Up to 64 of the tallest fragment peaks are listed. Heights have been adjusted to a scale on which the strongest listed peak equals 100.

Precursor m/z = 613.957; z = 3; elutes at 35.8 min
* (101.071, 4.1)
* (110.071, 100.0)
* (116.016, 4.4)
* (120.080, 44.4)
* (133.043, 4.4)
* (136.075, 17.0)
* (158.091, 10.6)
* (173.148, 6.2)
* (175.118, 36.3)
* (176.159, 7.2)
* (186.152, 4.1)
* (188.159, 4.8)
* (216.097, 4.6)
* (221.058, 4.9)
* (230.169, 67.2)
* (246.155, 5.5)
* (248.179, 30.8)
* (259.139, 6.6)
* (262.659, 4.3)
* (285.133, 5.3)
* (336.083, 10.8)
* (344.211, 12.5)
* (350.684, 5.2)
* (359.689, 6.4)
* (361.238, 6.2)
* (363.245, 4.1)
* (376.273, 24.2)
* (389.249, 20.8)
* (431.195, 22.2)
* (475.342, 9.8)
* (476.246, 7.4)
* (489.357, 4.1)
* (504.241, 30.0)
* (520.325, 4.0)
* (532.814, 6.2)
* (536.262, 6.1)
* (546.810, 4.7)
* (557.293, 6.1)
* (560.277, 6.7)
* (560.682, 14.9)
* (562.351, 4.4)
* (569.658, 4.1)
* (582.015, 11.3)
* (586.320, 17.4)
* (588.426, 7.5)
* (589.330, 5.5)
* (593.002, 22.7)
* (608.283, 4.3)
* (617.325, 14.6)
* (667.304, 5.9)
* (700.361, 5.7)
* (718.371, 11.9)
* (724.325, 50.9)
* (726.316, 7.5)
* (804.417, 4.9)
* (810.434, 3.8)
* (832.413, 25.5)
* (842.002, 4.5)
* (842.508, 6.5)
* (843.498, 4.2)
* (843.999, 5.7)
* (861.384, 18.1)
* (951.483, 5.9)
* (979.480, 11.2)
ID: [TMT6plex]-NC[Carbamidomethyl]LTNFHGM[Dioxidation]DLTR, probability 0.75
Neutral mass: 1838.849 Da
Ion assignments: 175.118 y(1) | 389.249 y(3) | 667.304 y(5) | 724.325 y(6) | 861.384 y(7) | 431.195 y(7)++ | 344.211 b(1) | 504.241 b(2) | 617.325 b(3) | 718.371 b(4) | 832.413 b(5) | 979.480 b(6) | 726.316 b(10)++ | 158.091 y(1)-NH3 | 259.139 y(2)-NH3 | 700.361 b(4)-H2O | 476.246 a(2) | 589.330 a(3) | 804.417 a(5) | 951.483 a(6) | 608.283 parent-NH3+++ | 216.097 internal TN | 221.058 internal GM[Dioxidation] | 285.133 internal FH | 336.083 internal GM[Dioxidation]D | 110.071 H immonium | 120.080 F immonium | 133.043 C(cam) immonium | 230.169 cleaved tag

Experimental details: Derived from Mus musculus. Experimental condition: material: CD4+ T cell blasts; extract: streptavidin affinity purification; mixed: p110δ-AviTag vs control pull-down, unstimulated vs TCR-stimulated. Digestion enzyme: trypsin. The peptide ions were fragmented by HCD; the mass spectrometer was Q Exactive Plus.